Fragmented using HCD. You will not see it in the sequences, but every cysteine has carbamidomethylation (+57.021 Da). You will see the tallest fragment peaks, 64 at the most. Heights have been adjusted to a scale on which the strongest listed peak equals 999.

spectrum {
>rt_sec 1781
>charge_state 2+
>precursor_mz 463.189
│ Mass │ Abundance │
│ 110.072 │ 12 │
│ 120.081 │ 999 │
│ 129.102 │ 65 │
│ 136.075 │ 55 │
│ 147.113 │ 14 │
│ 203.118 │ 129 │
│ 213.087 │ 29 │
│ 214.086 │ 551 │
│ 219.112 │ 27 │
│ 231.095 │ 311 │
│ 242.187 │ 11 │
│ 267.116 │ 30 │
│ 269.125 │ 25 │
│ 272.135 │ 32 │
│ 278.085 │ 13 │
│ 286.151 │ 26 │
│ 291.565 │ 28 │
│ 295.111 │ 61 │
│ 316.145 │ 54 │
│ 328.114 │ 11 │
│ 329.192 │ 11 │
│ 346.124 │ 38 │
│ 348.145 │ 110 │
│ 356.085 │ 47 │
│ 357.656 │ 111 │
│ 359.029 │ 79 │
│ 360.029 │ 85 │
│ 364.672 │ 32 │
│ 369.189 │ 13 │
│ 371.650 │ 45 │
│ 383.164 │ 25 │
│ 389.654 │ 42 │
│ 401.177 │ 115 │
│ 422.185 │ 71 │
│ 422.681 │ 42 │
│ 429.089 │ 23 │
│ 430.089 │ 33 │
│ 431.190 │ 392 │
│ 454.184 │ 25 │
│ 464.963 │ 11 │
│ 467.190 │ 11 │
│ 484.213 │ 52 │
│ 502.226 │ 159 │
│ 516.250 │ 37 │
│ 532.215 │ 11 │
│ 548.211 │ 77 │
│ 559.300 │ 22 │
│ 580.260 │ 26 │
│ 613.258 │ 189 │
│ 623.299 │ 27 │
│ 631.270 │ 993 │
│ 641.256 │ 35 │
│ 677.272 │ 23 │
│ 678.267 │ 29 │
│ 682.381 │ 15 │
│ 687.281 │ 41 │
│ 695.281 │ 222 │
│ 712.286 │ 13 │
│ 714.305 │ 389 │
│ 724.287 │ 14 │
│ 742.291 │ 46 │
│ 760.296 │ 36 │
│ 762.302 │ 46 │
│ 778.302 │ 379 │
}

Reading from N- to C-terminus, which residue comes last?
D, aspartate.

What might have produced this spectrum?
* FM[Oxidation]ERDPD [near certain, 99%]

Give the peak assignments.
120.081: immonium F
213.087: y2-H2O
231.095: y2
267.116: a2
272.135: internal RD
286.151: internal ER
295.111: b2
328.114: y3-H2O
346.124: y3
348.145: b5²⁺
357.656: y6-CH4SO²⁺
369.189: internal RDP
383.164: internal ERD-H2O
389.654: y6²⁺
401.177: internal ERD
431.190: precursor-CH4SO²⁺
454.184: precursor-H2O²⁺
484.213: y4-H2O
502.226: y4
548.211: internal M[Oxidation]ERD
580.260: b4
613.258: y5-H2O
631.270: y5
677.272: b5-H2O
695.281: b5
714.305: y6-CH4SO
760.296: y6-H2O
778.302: y6